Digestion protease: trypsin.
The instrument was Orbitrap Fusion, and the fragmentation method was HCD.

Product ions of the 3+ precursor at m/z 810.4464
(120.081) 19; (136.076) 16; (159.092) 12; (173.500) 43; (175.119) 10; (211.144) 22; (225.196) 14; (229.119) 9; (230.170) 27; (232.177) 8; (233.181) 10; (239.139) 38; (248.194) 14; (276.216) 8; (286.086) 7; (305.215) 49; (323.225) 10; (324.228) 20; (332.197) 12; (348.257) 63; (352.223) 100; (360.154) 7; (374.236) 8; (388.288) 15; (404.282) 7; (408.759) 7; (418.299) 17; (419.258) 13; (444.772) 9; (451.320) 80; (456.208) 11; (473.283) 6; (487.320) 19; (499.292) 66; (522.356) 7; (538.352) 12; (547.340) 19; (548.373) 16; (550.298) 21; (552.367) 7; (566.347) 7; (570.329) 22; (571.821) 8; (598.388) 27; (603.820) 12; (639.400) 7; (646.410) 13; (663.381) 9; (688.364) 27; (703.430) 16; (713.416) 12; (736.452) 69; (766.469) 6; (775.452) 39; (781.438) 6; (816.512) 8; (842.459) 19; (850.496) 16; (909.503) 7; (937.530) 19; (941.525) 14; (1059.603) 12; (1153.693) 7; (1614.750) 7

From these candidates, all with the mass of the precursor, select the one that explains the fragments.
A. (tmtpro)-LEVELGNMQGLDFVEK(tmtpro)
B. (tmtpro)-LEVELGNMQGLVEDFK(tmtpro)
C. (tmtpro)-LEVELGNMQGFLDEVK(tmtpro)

Which one? B, (tmtpro)-LEVELGNMQGLVEDFK(tmtpro).

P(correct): 99%
Ion assignments: y1 451.320, y2 598.388, y3 713.416, y4 842.459, y5 941.525, b1 418.299, b2 547.340, b3 646.410, b4 775.452, b7 1059.603, imm. F 120.081, intact tag 305.215